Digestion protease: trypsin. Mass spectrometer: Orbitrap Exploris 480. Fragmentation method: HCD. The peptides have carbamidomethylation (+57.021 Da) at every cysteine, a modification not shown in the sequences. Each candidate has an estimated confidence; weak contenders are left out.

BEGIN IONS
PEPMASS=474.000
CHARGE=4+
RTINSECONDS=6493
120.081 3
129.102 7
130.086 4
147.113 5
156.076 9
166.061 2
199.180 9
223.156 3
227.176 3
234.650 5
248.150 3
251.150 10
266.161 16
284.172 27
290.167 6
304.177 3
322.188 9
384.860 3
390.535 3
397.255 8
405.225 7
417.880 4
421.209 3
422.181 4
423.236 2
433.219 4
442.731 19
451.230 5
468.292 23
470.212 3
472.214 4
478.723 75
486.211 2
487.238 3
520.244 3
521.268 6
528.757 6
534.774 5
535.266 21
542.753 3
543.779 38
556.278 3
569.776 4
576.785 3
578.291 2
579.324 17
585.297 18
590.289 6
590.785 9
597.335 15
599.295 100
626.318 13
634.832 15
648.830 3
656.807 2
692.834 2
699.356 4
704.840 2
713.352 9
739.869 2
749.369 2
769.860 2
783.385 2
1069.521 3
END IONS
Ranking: {"LLTSLFQDLQVEALHK with a calcium ion in place of two protons (+37.947 Da) (unlocalised)": "highly likely, 90%"}
Precursor neutral mass: 1891.971 Da
Ions assigned:
120.081,imm. F
129.102,y1-H2O
130.086,y1-NH3
147.113,y1
199.180,a2
227.176,b2
234.650,y4^2
266.161,y2-H2O
284.172,y2
290.167,y5-H2O^2
322.188,ALH internal
397.255,y3
451.230,EALH internal
468.292,y4
556.278,y14^3
579.324,y5-H2O
597.335,y5
739.869,y12^2
783.385,y13^2
1069.521,b9